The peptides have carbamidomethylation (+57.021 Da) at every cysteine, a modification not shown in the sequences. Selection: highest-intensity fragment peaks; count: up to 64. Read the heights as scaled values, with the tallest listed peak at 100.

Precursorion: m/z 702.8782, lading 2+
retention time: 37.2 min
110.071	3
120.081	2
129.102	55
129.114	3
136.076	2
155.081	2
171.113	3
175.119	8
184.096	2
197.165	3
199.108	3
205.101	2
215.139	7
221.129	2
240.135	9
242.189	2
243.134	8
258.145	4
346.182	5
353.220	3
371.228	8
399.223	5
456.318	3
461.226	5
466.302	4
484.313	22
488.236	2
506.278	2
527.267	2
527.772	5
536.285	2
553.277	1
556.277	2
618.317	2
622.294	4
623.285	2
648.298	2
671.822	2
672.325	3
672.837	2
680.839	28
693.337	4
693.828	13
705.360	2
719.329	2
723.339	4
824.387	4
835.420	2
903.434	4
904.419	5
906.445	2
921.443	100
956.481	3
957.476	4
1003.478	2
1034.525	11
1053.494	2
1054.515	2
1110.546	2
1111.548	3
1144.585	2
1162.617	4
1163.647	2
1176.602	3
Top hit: IEKIPTTFENGR
Confidence: 0.99
PTMs: none
Formula: C62H101N17O20
Monoisotopic mass: 1403.7409 Da
Error: +0.7 ppm
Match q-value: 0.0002
From protein: Apolipoprotein D (APOD, P05090)
Residues: 49-60
Protein's organism: Homo sapiens
Residues whose order the peaks leave open: I1-E2, F8-E9, N10-G11
Fragment assignments: 175.12 [y1+] | 346.18 [y3+] | 622.29 [y5+] | 723.34 [y6+] | 824.39 [y7+] | 921.44 [y8+] | 461.23 [y8++] | 1034.53 [y9+] | 1162.62 [y10+] | 243.13 [b2+] | 371.23 [b3+] | 484.31 [b4+] | 903.43 [y8-H2O+] | 904.42 [y8-NH3+] | 353.22 [b3-H2O+] | 466.30 [b4-H2O+] | 215.14 [a2+] | 456.32 [a4+] | 171.11 [int(PT-CO)] | 199.11 [int(PT)] | 240.14 [int(EK-H2O)] | 258.15 [int(EK)] | 120.08 [immonium F] | 129.11 [immonium R]

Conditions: Organism(s): Homo sapiens. Conditions of this sample: material: urine; method: Orbitrap Exploris 480, FAIMS 3 compensation voltages, 180 min gradient. The digest was prepared with trypsin. The fragmentation method was HCD.